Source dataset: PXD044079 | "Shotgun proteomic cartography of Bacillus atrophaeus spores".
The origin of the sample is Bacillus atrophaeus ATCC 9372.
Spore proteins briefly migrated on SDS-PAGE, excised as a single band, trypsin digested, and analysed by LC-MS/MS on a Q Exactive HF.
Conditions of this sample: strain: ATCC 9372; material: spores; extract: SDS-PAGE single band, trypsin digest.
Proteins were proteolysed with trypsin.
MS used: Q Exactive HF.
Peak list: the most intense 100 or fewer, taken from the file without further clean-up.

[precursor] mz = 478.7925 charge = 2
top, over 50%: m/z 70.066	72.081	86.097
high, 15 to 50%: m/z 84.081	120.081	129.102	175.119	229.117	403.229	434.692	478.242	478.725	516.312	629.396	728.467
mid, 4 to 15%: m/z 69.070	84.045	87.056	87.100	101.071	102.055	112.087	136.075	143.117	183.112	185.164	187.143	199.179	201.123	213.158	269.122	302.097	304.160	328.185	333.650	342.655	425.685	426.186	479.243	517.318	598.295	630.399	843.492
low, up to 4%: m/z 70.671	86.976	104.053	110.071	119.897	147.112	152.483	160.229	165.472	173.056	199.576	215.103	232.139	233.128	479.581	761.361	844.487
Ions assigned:
72.081 → imm. V
84.045 → imm. E-H2O
86.097 → imm. L/I
87.100 → imm. L/I 13C
102.055 → imm. E
112.087 → imm. R-NH3
175.119 → y1
185.164 → int(VL-CO)
201.123 → a2
213.158 → int(VL)
215.103 → int(DV)
229.117 → b2
304.160 → y2
328.185 → b3
403.229 → y3
516.312 → y4
517.318 → y4 13C
629.396 → y5
630.399 → y5 13C
728.467 → y6
843.492 → y7
Proposed sequence: LDVLLVER - secure
Error: +0.2 ppm; Matched intensity: 54%; Backbone bonds with an ion: 7 of 7; Organism: Bacillus atrophaeus; Measured neutral mass: 955.570 Da; Order taken from the database: none